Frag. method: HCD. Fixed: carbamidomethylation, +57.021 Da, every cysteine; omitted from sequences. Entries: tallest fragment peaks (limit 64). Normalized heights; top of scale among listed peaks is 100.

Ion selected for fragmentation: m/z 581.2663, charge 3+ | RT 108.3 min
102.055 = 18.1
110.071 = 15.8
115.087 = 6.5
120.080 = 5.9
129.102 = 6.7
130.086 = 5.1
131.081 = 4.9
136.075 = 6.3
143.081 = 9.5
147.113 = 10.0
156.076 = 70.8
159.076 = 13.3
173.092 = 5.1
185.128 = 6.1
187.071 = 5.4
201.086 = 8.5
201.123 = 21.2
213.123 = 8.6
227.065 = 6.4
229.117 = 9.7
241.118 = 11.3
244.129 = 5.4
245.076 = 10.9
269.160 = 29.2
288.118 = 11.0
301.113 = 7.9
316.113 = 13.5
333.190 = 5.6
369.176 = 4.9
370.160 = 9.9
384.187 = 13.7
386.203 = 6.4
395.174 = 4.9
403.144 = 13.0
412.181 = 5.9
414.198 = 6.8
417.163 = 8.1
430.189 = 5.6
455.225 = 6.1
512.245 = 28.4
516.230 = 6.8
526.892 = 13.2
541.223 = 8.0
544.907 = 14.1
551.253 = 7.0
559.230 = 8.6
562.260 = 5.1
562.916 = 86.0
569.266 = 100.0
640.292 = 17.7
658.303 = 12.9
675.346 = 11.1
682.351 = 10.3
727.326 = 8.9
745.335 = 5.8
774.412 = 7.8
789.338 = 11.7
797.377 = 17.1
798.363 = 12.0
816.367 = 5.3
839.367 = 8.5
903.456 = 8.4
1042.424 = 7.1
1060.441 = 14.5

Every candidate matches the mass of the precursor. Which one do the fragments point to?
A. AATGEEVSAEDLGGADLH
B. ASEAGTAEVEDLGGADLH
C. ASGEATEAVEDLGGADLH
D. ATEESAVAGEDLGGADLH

The peptide is AATGEEVSAEDLGGADLH (A). In terms of matched b and y ions, the counts are 16 for A, 12 for B, 11 for C and 11 for D.

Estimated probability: 99%
Peaks accounted for:
569.266 y6
156.076 y1
269.160 y2
512.245 y5
201.123 internal EV-CO
102.055 E immonium
640.292 b7-H2O
797.377 y8
110.071 H immonium
1060.441 b11
384.187 y3
316.113 internal GEE
159.076 internal TG
403.144 internal SAED
658.303 b7
798.363 b9-H2O
288.118 internal TGE
245.076 internal ED
682.351 y7
229.117 internal EV
143.081 b2
727.326 b8-H2O
559.230 b6
201.086 internal AE
417.163 internal TGEE
541.223 b6-H2O
301.113 internal GGAD
1042.424 b11-H2O
551.253 y6-H2O
115.087 a2
227.065 internal ED-H2O
455.225 y4
412.181 b5-H2O
745.335 b8
430.189 b5
187.071 internal GE
244.129 b3
816.367 b9
173.092 internal AT
131.081 internal TG-CO